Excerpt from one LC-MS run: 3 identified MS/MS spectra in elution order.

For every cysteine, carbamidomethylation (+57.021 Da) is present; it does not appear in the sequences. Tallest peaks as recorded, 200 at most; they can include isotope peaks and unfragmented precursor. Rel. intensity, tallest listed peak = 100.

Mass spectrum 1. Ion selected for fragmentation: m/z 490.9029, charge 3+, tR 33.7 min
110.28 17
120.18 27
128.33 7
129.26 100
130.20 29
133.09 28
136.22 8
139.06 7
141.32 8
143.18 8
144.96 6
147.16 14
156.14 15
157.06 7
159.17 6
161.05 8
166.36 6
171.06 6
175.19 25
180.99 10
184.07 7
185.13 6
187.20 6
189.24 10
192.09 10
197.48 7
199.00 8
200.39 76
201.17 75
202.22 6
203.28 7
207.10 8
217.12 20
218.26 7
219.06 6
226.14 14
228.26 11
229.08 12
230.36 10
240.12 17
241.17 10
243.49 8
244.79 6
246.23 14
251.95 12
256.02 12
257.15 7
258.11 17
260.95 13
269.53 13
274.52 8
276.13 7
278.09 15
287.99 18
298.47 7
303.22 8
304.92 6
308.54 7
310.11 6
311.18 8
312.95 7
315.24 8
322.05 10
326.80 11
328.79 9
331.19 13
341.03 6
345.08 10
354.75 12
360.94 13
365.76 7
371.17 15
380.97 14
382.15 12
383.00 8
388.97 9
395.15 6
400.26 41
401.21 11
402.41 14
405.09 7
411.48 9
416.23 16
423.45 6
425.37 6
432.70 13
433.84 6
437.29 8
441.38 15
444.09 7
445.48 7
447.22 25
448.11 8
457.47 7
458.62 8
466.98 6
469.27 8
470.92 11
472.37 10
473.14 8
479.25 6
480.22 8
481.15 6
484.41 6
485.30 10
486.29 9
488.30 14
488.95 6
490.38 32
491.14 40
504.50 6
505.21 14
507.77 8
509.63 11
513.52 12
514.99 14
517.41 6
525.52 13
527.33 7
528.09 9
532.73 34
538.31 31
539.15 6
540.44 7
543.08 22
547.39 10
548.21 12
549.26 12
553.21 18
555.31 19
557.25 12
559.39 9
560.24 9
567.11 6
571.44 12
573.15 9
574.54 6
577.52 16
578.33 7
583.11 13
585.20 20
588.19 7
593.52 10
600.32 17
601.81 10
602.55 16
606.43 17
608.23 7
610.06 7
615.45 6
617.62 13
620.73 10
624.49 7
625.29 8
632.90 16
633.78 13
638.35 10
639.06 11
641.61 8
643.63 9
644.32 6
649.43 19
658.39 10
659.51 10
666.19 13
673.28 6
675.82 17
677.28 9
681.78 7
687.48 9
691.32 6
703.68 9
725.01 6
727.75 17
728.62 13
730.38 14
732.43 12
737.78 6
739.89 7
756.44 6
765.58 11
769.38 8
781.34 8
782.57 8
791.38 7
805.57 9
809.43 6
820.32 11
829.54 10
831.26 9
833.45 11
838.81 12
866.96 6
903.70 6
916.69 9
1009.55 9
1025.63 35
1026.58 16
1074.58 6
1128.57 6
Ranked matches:
1. TSEKPFDQPYMK | firm, 99%
Residues whose order the peaks leave open: T1-S2, P5-F6, D7-Q8
Ions assigned:
120.18 → imm. F
129.26 → y(1)-H2O+
136.22 → imm. Y
147.16 → y(1)+
189.24 → b(2)+
278.09 → y(2)+
441.38 → y(3)+
513.52 → y(8)++
538.31 → y(4)+
539.15 → y(4)+ 13C
577.52 → y(9)++
781.34 → y(6)+
1025.63 → y(8)+
1026.58 → y(8)+ 13C

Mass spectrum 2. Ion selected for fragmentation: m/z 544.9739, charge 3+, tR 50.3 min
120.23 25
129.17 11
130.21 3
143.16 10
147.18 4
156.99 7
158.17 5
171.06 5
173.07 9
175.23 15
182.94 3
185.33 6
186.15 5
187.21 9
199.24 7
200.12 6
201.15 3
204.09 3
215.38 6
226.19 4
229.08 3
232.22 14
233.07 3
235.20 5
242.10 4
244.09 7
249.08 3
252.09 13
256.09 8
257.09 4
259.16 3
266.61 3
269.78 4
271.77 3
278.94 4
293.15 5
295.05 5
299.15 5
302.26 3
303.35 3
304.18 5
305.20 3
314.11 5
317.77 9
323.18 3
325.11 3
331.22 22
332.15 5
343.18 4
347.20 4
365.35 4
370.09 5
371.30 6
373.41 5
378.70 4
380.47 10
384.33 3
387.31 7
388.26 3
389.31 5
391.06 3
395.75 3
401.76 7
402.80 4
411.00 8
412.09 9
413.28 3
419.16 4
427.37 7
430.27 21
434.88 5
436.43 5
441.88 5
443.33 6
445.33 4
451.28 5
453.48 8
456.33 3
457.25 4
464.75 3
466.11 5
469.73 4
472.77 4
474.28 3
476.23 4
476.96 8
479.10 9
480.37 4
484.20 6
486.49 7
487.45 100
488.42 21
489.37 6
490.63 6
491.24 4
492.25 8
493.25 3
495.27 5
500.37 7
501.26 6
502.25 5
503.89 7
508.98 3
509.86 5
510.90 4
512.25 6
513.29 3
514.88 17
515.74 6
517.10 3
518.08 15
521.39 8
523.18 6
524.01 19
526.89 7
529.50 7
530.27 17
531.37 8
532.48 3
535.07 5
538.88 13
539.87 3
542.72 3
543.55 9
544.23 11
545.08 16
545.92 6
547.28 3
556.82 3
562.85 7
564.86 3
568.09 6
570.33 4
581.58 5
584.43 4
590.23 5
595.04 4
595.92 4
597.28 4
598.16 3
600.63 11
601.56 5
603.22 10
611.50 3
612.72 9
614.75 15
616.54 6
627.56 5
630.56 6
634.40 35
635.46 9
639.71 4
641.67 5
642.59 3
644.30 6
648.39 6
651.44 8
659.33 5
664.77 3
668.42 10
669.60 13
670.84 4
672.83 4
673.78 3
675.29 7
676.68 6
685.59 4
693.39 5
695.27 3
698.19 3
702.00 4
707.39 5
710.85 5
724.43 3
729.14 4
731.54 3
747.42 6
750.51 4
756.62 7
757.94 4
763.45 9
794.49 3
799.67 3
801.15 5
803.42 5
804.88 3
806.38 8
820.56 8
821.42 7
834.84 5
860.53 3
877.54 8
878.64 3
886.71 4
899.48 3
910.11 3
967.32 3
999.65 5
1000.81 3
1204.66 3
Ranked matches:
1. GKIITGVSGGEFGVVGR | firm, 99%
Residues whose order the peaks leave open: G1-V7
Ions assigned:
120.23 → imm. F
175.23 → y(1)+
232.22 → y(2)+
317.77 → y(6)++
331.22 → y(3)+
411.00 → y(8)++
430.27 → y(4)+
487.45 → y(5)+
488.42 → y(5)+ 13C
634.40 → y(6)+
635.46 → y(6)+ 13C
651.44 → b(7)-H2O+
669.60 → b(7)+
756.62 → b(8)+
763.45 → y(7)+
820.56 → y(8)+
877.54 → y(9)+
878.64 → y(9)+ 13C
999.65 → b(11)+
1000.81 → b(11)+ 13C

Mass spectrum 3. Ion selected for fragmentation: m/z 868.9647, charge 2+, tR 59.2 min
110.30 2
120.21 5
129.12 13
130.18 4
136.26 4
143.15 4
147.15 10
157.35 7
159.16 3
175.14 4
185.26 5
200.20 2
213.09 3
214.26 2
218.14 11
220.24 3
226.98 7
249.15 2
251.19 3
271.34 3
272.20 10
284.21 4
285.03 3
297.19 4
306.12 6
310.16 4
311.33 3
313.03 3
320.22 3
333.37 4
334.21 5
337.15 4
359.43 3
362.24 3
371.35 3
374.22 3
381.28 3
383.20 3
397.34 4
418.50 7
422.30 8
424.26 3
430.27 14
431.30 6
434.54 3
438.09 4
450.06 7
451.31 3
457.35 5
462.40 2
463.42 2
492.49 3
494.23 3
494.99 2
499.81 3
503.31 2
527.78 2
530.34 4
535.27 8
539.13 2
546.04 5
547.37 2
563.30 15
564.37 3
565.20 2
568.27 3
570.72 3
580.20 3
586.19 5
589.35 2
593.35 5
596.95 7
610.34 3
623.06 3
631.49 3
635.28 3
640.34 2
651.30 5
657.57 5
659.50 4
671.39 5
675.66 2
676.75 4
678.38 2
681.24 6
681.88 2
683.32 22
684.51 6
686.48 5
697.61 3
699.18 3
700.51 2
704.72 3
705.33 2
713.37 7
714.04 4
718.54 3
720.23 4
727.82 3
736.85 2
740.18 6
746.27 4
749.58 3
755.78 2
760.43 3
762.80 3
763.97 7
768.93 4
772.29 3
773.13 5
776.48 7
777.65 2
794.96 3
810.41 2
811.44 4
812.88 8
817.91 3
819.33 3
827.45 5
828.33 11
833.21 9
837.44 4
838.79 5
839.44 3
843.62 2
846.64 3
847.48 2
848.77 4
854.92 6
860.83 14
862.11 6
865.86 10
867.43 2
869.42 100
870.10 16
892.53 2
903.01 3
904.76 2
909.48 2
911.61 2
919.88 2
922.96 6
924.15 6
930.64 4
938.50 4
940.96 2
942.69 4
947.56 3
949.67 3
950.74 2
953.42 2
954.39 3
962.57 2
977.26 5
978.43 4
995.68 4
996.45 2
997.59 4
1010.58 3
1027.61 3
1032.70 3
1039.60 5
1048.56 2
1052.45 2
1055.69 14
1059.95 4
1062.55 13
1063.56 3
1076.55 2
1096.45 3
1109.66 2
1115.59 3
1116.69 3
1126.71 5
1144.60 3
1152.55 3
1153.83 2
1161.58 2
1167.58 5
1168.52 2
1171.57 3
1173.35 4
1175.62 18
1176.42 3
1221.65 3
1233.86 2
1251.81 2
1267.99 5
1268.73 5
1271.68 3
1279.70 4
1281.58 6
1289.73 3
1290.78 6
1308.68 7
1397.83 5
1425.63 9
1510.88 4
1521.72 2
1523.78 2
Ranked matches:
1. KVLENVNLSFYPDAK | firm, 99%
Protein: Energy-dependent translational throttle protein EttA (ettA, A0A1S1P0Y7)
Residues whose order the peaks leave open: K1-V6, N7-L8
Ions assigned:
120.21 → imm. F
129.12 → y(1)-H2O+
136.26 → imm. Y
147.15 → y(1)+
218.14 → y(2)+
333.37 → y(3)+
430.27 → y(4)+
593.35 → y(5)+
683.32 → b(6)+
684.51 → b(6)+ 13C
827.45 → y(7)+
860.83 → p-NH3++
892.53 → b(8)-H2O+
997.59 → b(9)+
1144.60 → b(10)+
1289.73 → b(11)-H2O+

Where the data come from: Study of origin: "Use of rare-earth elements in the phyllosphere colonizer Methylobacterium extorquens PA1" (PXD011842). This one is from Methylorubrum extorquens PA1. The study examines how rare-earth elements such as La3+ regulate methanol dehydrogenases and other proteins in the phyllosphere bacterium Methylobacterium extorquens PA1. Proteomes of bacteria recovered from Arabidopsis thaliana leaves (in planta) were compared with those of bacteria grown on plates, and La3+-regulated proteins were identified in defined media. The sample: strain: PA1; material: bacterial cells. Enzyme: trypsin. Spectra were acquired by HCD fragmentation; the instrument was Orbitrap Fusion. Fragments were measured at unit resolution, so match them within 0.5 m/z.